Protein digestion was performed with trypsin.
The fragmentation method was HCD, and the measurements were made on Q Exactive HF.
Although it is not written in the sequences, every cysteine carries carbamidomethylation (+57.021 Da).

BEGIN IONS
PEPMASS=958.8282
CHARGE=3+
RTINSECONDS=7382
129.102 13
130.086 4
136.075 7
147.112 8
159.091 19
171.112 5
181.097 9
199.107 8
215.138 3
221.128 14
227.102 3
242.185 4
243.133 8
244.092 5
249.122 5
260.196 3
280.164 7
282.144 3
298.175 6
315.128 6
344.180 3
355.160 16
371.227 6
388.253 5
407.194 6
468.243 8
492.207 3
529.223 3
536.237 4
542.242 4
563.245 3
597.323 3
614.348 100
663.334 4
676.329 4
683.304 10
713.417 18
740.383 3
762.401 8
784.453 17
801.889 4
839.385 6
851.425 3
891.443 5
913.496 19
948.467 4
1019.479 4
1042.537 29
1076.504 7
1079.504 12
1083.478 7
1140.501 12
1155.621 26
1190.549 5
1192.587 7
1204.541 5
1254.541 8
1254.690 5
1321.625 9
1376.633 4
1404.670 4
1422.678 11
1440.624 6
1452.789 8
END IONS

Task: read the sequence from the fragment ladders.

The precursor's neutral mass is 2873.463 Da, given m/z 958.8282 and charge 3+.

y ions: C-terminus first, starting mass water plus a proton (19.018):
y1 147.112: +128.094 = K
y2 260.196: +113.084 = L/I
y3 388.253: +128.057 = Q
y5 614.348: +226.095 = tentatively E + P, order unknown
y6 713.417: +99.069 = V
y7 784.453: +71.036 = A
y8 913.496: +129.043 = E
y9 1042.537: +129.041 = E
y10 1155.621: +113.084 = L/I
y11 1254.690: +99.069 = V
y13 1452.789: +198.099 = tentatively P + T, order unknown
Mass difference, last y ion to MH+: 1421.68 = unidentified residues

b-ion series, N-terminus onward, starting at 1.007 (a proton):
b2 242.185: +241.178 = tentatively K + L/I, order unknown
b3 371.227: +129.042 = E
b5 663.334: +292.107 = tentatively E + Y, order unknown
b6 762.401: +99.067 = V
b7 891.443: +129.042 = E
b8 948.467: +57.024 = G
b9 1079.504: +131.037 = M
b10 1192.587: +113.083 = L/I
b11 1321.625: +129.038 = E
b12 1422.678: +101.053 = T

That gives [241.178]E[292.107]VEGMLET[198.099]VLEEAV[226.095]QLK; these steps do not settle the rest. Read L as L or I.

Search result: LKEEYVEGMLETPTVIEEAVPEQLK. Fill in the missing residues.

241.178 Da is LK, whose residues add up to 241.179.
292.107 Da is EY, whose residues add up to 292.106.
198.099 Da is PT, whose residues add up to 198.100.
226.095 Da is PE, whose residues add up to 226.095.
Calculated mass 2873.462 Da; observed 2873.463 Da.

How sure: high, 99%
Ions assigned: y(1)-H2O at 129.102; y(1)-NH3 at 130.086; immonium Y at 136.075; y(1) at 147.112; internal-AV at 171.112; internal-TP-H2O at 181.097; internal-TP at 199.107; internal-LE-CO at 215.138; internal-PE at 227.102; b(2) at 242.185; internal-LE at 243.133; y(2) at 260.196; internal-PTV-H2O at 280.164; internal-PTV at 298.175; internal-LET at 344.180; internal-PEQ at 355.160; b(3) at 371.227; y(3) at 388.253; internal-PEQL at 468.243; y(5)-NH3 at 597.323; y(5) at 614.348; b(5) at 663.334; y(6) at 713.417; b(6) at 762.401; y(7) at 784.453; b(14)-H2O^2+ at 801.889; b(15)-H2O^2+ at 851.425; b(7) at 891.443; y(8) at 913.496; b(8) at 948.467; y(9) at 1042.537; b(9) at 1079.504; y(10) at 1155.621; b(10) at 1192.587; y(11) at 1254.690; b(11) at 1321.625; b(12)-H2O at 1404.670; b(12) at 1422.678; y(13) at 1452.789
Apparently also in the isolation window: TFNEALDTTQTVIWNGPM(+15.99)GVFEMEK, charge 3, m/z 958.78; its peaks: b(2) at 249.122; y(3) at 407.194; b(4) at 492.207; y(4) at 536.237; b(5) at 563.245; b(6) at 676.329; y(5) at 683.304; y(9) at 1083.478; y(10) at 1140.501; y(11) at 1254.541; y(12) at 1440.624